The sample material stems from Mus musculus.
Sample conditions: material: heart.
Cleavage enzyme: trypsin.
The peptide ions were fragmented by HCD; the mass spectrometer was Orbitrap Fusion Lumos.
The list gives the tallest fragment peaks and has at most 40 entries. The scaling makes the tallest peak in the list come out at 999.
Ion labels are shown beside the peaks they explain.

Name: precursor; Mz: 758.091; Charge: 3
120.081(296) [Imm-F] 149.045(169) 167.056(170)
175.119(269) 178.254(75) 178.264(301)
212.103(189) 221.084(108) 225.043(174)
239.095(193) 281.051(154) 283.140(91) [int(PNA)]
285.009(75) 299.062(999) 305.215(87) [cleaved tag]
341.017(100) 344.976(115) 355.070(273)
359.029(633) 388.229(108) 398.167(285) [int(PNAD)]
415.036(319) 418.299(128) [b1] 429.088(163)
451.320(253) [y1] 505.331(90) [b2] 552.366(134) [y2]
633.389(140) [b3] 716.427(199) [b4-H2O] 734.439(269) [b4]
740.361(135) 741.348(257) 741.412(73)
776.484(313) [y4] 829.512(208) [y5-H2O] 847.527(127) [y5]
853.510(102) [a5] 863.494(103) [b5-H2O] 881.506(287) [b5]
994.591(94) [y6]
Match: [+304.2071]-LSQTFPNADFAE[-18.0106]ITK[+304.2071] (confidence 85%)
Mods: a TMTpro tag on the N-terminus, dehydration on E12 and a TMTpro tag on K15; Theoretical neutral mass: 2271.2396 Da; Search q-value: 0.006; Protein: Albumin (Alb, P07724); Species: Mus musculus; Measured neutral mass: 2271.251 Da; Order taken from the database: P6-D9, E12-I13